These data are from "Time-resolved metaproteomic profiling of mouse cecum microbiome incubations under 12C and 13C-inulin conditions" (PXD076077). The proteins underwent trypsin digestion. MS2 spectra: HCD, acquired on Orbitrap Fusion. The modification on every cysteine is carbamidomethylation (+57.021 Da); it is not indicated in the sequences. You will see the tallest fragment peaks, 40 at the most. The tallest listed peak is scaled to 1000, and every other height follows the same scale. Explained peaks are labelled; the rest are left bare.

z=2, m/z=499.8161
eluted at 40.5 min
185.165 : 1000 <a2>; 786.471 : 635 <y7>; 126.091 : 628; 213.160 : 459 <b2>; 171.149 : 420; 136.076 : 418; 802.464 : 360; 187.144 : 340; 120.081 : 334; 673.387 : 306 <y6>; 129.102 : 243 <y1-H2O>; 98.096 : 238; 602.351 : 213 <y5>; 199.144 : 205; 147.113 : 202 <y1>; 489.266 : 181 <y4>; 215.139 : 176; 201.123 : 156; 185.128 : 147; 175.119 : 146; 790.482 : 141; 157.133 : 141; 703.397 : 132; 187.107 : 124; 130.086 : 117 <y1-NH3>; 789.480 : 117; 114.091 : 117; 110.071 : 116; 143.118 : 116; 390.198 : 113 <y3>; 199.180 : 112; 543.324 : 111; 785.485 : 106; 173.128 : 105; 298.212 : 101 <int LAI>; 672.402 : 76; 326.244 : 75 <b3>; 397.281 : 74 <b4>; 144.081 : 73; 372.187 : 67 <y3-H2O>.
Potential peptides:
#1 LVLAIVQDK | 99%
Precursor mass error: +0.5 ppm | Share of listed intensity explained: 42% | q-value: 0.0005